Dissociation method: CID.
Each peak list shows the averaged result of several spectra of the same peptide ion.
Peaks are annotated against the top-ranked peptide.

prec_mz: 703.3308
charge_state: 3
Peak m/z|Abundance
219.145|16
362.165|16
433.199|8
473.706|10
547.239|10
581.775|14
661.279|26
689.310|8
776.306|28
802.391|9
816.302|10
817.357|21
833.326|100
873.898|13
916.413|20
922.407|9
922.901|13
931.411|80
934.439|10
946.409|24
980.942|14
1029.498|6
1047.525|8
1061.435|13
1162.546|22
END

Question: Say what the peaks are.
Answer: 219.15 (a(2)) | 362.17 (b(3)) | 433.20 (y(3)) | 473.71 (y(8)++) | 547.24 (y(4)) | 581.78 (b(10)++) | 661.28 (y(5)) | 776.31 (y(6)) | 802.39 (b(7)-NH3) | 816.30 (y(7)-NH3) | 817.36 (y(14)++) | 833.33 (y(7)) | 873.90 (y(15)++) | 922.41 (y(16)-H2O++) | 922.90 (y(16)-NH3++) | 931.41 (y(16)++) | 934.44 (b(8)) | 946.41 (y(8)) | 980.94 (y(17)++) | 1047.53 (b(9)) | 1061.44 (y(9)) | 1162.55 (b(10))

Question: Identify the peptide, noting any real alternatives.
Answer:
1. FVDISKEDLDLGDNNEER - secure

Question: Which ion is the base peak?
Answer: The identity of the m/z 833.326 peak is y(7): the last 7 residues (GDNNEER), charge 1+.